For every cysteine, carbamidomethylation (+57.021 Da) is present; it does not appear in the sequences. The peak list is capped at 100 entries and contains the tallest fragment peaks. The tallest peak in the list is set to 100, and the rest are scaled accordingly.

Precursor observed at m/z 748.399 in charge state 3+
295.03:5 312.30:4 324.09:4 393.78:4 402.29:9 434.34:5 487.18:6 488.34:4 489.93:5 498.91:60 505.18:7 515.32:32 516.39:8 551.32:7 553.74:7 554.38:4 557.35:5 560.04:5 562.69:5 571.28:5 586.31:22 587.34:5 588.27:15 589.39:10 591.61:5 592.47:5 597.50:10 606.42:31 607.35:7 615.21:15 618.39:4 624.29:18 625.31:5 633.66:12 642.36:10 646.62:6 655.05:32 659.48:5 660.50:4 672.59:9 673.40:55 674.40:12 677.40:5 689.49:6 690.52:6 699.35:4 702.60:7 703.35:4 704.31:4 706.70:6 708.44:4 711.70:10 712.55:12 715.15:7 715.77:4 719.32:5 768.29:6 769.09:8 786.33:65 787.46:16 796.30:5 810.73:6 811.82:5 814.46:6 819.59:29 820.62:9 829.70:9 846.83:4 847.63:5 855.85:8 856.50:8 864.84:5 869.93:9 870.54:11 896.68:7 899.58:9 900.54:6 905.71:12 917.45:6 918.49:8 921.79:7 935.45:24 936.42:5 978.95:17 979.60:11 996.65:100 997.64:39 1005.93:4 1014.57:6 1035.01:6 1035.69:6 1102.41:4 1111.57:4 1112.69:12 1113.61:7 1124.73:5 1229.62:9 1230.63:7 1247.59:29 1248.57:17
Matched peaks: y3 402.29 | y4 515.32 | y5 586.31 | y6 673.40 | y8 899.58 | y9 996.65 | y9++ 498.91 | y10 1124.73 | y11++ 606.42 | y12++ 655.05 | y14++ 769.09 | y15++ 819.59 | y16++ 869.93 | y17++ 905.71 | b4 434.34 | b5 505.18 | b9 935.45 | b12 1247.59 | b12++ 624.29 | b16++ 829.70 | b20++ 1035.01 | y11-H2O++ 597.50 | b6-H2O 588.27 | b9-H2O 917.45 | b9-NH3 918.49 | b17-H2O++ 855.85 | b15++ or y7 786.33 | y18++ or b19++ 978.95 | y4 isotope 516.39 | y5 isotope 587.34 | y6 isotope 674.40 | y8 isotope 900.54 | b9 isotope 936.42 | y9 isotope 997.64 | b12 isotope 1248.57
Suggested sequence: NTAFATTNNPSQPILSAINLR
Est. probability: 0.99
Modifications: none; Formula: C97H159N29O32; Calculated mass: 2242.1706 Da; Backbone bonds with an ion: 14 of 20; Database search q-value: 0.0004; Measured neutral mass: 2242.175 Da

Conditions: Organisms in this study: Mesomycoplasma hyopneumoniae 232 and Mycoplasma feriruminatoris. Sample details: strain: 232; material: cells; medium: Hayflick medium without glucose with 0.5% sodium pyruvate; time: 48 h growth. The proteins underwent trypsin digestion. Instrument: LTQ Orbitrap Velos (fragmentation by CID). Fragments were measured at unit resolution, so match them within 0.5 m/z.